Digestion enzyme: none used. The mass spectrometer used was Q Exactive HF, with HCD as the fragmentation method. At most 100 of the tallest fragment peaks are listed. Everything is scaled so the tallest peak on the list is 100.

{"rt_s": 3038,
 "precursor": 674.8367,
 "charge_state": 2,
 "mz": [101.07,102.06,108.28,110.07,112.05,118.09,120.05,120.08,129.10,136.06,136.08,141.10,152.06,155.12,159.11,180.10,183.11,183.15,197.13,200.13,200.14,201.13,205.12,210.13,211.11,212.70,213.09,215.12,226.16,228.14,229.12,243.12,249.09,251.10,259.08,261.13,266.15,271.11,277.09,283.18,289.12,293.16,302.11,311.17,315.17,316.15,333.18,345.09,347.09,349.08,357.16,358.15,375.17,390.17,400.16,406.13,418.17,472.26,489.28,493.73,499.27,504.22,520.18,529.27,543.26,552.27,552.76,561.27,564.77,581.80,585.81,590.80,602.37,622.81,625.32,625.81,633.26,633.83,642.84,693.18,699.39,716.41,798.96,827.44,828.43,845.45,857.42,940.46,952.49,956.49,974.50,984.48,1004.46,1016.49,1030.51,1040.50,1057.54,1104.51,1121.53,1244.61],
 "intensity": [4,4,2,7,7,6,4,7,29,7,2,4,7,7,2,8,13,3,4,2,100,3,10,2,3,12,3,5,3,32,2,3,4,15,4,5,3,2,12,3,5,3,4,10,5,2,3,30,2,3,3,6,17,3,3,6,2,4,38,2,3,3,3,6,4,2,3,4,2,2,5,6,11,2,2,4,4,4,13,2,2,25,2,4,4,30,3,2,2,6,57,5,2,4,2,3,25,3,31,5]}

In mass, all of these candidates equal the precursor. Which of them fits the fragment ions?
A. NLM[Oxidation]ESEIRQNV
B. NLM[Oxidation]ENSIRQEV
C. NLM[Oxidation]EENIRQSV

Option C, NLM[Oxidation]EENIRQSV. Matches among the b and y ions: 8 for A, 8 for B and 15 for C.

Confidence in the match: almost certain, 99%
Matched peaks:
y1 118.09
y2 205.12
y3 333.18
y4 489.28
y5 602.37
y6 716.41
y7 845.45
y8 974.50
y9 1121.53
y9++ 561.27
b2 228.14
b3 375.17
b4 504.22
b5 633.26
b8 1016.49
y3-H2O 315.17
y3-NH3 316.15
y4-NH3 472.26
y6-NH3 699.39
y7-H2O 827.44
y7-NH3 828.43
y8-H2O 956.49
y9-CH4SO 1057.54
y9-NH3 1104.51
y9-CH4SO++ 529.27
y9-H2O++ 552.27
y9-NH3++ 552.76
b2-H2O 210.13
b2-NH3 211.11
b3-CH4SO 311.17
b3-H2O 357.16
b3-NH3 358.15
b8-CH4SO 952.49
a2 200.14
parent-CH4SO++ 642.84
int M[Oxidation]E-CO 249.09
int M[Oxidation]E-H2O 259.08
int LM[Oxidation] 261.13
int M[Oxidation]E 277.09
int LM[Oxidation]E 390.17
int M[Oxidation]EE 406.13
int M[Oxidation]EEN 520.18
immonium Q 101.07
immonium E 102.06